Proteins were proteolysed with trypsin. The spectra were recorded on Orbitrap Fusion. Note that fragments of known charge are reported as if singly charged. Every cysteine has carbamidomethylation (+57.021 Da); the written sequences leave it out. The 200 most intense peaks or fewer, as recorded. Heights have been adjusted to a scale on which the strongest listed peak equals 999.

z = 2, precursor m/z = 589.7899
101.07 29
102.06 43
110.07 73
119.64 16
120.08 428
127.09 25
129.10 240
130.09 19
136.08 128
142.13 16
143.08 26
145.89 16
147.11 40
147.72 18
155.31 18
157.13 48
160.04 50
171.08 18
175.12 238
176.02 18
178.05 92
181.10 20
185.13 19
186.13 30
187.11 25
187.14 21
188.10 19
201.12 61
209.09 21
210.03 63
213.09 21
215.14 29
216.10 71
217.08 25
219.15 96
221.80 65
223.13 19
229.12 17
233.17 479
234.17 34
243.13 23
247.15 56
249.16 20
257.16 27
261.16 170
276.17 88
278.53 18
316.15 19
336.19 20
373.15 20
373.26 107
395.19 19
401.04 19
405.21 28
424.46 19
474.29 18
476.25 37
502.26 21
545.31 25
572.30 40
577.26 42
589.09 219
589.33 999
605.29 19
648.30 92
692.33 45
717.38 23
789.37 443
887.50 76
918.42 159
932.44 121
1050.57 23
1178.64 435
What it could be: {"FIEPSEAETR": "high, 99%"}
PTMs: none
Formula: C51H79N13O19
Theoretical neutral mass: 1177.5615 Da
Precursor error: +3.2 ppm
Intensity explained: 37%
Neutral mass: 1177.565 Da
Stretches of unproven order: F1-I2
Annotation:
233.17,a2
789.37,y7
120.08,imm. F
175.12,y1
261.16,b2
918.42,y8
276.17,y2
692.33,y6
102.06,imm. E
476.25,y4
234.17,a2 isotope
215.14,int IE-CO
405.21,y3
217.08,int SE
243.13,int IE
395.19,y7^2+
605.29,y5